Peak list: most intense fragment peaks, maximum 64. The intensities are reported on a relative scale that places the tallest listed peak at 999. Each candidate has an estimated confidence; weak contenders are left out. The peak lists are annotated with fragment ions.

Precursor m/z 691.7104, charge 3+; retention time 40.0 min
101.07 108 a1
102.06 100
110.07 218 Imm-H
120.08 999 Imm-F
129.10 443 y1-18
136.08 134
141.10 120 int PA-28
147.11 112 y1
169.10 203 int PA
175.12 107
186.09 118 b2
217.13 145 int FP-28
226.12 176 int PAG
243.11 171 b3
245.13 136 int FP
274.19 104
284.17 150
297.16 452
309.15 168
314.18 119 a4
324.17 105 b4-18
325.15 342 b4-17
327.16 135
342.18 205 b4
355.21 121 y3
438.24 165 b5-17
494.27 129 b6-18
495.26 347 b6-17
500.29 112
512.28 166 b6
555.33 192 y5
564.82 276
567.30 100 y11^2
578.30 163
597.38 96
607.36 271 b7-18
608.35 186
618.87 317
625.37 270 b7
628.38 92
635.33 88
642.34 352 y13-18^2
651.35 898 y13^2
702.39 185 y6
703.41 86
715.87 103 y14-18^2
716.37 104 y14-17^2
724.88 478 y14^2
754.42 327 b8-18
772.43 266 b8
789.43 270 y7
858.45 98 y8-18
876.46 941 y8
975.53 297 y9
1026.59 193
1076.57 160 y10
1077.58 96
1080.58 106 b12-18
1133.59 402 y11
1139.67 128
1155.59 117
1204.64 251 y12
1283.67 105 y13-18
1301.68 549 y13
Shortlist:
1) QGGVLGIFPAGTVSSFSLAHK: 99%
PTMs: none
Formula: C95H149N25O27
Monoisotopic mass: 2072.1055 Da
Backbone bonds with an ion: 16 of 20
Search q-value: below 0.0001
Source protein: Phospholipid/glycerol acyltransferase (Amuc_0593, B2UPF3)
Protein positions: 159-179
Protein's organism: Akkermansia muciniphila

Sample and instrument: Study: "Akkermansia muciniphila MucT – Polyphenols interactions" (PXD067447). Taxon: Akkermansia muciniphila ATCC BAA-835. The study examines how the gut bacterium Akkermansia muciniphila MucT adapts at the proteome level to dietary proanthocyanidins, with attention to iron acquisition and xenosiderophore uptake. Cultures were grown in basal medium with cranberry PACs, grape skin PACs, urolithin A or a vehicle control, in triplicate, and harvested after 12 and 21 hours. The protease used was trypsin. Instrument: Orbitrap Exploris 480, HCD.